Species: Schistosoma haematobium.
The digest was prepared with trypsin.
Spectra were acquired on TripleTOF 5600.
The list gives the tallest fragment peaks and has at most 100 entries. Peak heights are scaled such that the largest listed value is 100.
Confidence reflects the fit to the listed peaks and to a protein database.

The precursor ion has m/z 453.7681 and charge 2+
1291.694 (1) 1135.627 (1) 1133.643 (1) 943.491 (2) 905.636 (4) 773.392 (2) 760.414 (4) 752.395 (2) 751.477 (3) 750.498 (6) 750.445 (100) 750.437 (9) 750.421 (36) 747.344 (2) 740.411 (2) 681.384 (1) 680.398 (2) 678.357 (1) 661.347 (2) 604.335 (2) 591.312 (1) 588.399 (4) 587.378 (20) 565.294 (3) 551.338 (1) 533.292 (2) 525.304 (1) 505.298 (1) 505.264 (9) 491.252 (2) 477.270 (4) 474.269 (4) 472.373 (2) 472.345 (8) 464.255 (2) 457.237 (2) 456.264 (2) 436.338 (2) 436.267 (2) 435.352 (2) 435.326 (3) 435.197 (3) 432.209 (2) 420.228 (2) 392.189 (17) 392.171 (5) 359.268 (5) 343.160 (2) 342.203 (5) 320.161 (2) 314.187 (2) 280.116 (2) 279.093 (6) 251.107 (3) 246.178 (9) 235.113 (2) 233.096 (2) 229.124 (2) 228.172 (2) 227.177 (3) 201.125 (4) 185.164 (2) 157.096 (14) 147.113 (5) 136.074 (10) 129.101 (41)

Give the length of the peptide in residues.
Residues: 8.

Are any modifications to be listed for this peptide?
None.

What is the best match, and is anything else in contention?
GVYDIIVK
Confidence: 0.99

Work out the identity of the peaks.
129.101 (a2) | 136.074 (immonium Y) | 147.113 (y1) | 157.096 (b2) | 228.172 (y2-18) | 246.178 (y2) | 320.161 (b3) | 342.203 (int. DII) | 359.268 (y3) | 472.345 (y4) | 505.264 (int. YDII) | 587.378 (y5) | 661.347 (b6) | 750.437 (y6) | 760.414 (b7)